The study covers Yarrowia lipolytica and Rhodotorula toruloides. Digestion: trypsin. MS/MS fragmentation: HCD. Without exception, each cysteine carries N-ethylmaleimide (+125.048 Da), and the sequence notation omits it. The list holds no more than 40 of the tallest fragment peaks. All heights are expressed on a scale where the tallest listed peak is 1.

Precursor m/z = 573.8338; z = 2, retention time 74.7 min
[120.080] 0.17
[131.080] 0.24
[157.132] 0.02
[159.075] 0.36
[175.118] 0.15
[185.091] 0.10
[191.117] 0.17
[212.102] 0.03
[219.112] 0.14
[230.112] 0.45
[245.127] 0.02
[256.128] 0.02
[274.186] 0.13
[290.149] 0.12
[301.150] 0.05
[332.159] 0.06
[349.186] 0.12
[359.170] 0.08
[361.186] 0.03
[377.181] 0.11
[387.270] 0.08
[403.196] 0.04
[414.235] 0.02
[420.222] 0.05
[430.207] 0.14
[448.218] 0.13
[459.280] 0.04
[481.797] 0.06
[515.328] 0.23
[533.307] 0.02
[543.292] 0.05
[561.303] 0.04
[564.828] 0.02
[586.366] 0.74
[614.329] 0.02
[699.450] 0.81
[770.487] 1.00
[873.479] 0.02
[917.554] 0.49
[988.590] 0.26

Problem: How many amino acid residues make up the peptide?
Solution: 11 residues in total.

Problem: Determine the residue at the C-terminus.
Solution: The residue is arginine (R).

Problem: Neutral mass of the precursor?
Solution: In daltons, 1145.653, from (m/z − 1.00728) × 2.

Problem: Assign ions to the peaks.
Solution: 175.118 y1 +R, 274.186 y2 +V, 387.270 y3 +L, 515.328 y4 +Q, 586.366 y5 +A, 699.450 y6 +L, 770.487 y7 +A, 917.554 y8 +F, 459.280 y8++, 988.590 y9 +A, 159.075 b2 +SA, 230.112 b3 +A, 377.181 b4 +F, 448.218 b5 +A, 561.303 b6 +L, 873.479 b9 +AQL, 212.102 b3-H2O, 359.170 b4-H2O, 430.207 b5-H2O, 543.292 b6-H2O, 614.329 b7-H2O, 131.080 a2, 349.186 a4, 420.222 a5, 533.307 a6, 564.828 precursor-H2O++, 191.117 internal AF-CO, 219.112 internal AF, 290.149 internal AAF, 361.186 internal AAFA, 120.080 imm. F

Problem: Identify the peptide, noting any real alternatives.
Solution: SAAFALAQLVR
Est. probability: 0.99

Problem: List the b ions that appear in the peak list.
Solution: b2, b3, b4, b5, b6 and b9.